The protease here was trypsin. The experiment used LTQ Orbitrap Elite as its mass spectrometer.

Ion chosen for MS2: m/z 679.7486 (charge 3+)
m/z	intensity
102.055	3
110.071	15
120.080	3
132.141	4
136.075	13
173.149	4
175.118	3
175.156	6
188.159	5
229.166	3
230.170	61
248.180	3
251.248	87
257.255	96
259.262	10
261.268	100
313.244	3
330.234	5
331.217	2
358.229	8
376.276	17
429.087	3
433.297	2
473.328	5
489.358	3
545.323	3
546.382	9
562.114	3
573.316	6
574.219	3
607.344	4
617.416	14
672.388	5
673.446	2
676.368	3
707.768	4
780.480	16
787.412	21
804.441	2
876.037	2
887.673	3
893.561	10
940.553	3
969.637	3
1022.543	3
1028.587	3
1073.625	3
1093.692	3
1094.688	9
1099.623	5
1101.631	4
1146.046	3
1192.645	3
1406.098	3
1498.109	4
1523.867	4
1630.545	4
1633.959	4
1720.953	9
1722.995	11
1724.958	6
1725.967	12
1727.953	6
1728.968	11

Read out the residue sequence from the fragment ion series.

For precursor m/z 679.7486 and charge 3+: neutral mass 2036.224 Da.

Beginning at water plus a proton (19.018), read the y ions from the C-terminus:
y1 376.276: +357.258 = K(+229.16)
y2 489.358: +113.082 = L/I
y3 546.382: +57.024 = G
y4 617.416: +71.034 = A
y5 780.480: +163.064 = Y
y6 893.561: +113.081 = L/I
Step from the final y ion to the whole peptide (MH+): 1143.67 = a gap, not read here

The b-ion series, read from the N-terminus, with a start of 1.007 (one proton):
b1 358.229: +357.222 = Q with the terminal +229.16
b3 573.316: +215.087 = perhaps N + T, or Q + S (order unknown)
b4 672.388: +99.072 = V
b5 787.412: +115.024 = D

Across the two ladders, b 787.412 to the complement of y 893.561: 357.27 = K(+229.16)

That gives [+229.1629]-Q<215.087>VDK[+229.1629]LYAGLK[+229.1629]; these steps do not settle the rest. Any L could be I.

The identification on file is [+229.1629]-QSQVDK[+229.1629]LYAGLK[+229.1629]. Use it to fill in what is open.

Gap 215.087 -> SQ (215.091)
The peptide's calculated mass is 2036.224 Da.

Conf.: 99%
Explained peaks: cleaved tag = 230.170; b5 = 787.412; y1 = 376.276; y5 = 780.480; y4 = 617.416; imm Y = 136.075; y6 = 893.561; y3 = 546.382; b1 = 358.229; b3 = 573.316; b4 = 672.388; a1 = 330.234; y2 = 489.358; a3 = 545.323